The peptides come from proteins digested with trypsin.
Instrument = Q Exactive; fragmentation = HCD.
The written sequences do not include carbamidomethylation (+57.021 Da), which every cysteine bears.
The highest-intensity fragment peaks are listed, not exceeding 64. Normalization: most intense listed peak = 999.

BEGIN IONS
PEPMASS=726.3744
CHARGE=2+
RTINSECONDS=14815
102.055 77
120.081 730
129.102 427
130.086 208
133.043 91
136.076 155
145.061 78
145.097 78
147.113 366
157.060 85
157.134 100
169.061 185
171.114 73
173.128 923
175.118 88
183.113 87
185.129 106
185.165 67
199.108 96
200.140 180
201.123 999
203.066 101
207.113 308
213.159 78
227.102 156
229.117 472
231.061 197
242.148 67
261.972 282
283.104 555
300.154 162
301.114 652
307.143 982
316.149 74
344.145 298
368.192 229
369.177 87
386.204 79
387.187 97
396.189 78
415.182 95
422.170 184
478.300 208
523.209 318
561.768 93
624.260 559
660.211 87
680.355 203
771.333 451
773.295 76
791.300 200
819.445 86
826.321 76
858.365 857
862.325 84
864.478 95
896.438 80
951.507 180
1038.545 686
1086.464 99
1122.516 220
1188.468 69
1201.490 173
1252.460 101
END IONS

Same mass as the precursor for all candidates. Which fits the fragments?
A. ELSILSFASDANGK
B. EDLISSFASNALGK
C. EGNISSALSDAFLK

EGNISSALSDAFLK, listed as C.

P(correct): 99%
Fragment ions:
| m/z | ion |
|---|---|
| 102.055 | a1 |
| 120.081 | immonium F |
| 129.102 | y1-H2O |
| 130.086 | y1-NH3 |
| 147.113 | y1 |
| 169.061 | b2-H2O |
| 283.104 | b3-H2O |
| 301.114 | b3 |
| 316.149 | internal LSD |
| 387.187 | internal ALSD |
| 396.189 | b4-H2O |
| 478.300 | y4 |
| 680.355 | y6 |
| 864.478 | y8 |
| 951.507 | y9 |
| 1038.545 | y10 |
Probable co-eluting peptide: GSSDESDIAIDDISFTTDCK (3+, m/z 725.98): b2 145.061, y2 307.143, y3 422.170, y5 624.260, y6 771.333, b8 791.300, y7 858.365